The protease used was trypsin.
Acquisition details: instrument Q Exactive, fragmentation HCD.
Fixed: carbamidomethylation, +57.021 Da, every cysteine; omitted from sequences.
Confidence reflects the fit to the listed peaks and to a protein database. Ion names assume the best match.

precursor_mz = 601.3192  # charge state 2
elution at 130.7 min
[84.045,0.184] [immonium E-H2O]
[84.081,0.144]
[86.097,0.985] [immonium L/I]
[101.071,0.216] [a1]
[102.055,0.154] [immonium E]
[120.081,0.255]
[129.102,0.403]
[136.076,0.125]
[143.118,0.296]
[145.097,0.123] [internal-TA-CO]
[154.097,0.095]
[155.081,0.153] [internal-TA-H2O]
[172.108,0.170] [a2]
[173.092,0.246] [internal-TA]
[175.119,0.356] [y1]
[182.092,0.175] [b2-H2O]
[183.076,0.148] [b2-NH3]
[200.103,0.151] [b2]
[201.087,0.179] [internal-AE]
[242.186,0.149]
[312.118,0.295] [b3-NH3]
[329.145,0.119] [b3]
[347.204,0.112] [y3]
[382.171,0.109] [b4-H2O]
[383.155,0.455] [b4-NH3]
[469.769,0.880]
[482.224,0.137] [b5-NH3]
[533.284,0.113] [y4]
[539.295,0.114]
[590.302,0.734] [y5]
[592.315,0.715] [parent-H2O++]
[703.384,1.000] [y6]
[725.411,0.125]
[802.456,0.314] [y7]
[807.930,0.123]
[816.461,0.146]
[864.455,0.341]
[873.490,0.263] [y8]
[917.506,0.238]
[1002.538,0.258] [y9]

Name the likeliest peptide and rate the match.
QAEAVLGWTAR [near certain, 99%]

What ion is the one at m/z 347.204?
m/z 347.204 is y3: the last 3 residues (TAR), charge 1+.

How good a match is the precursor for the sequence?
The mass error is -1.1 ppm, as the calculated m/z is 601.3198.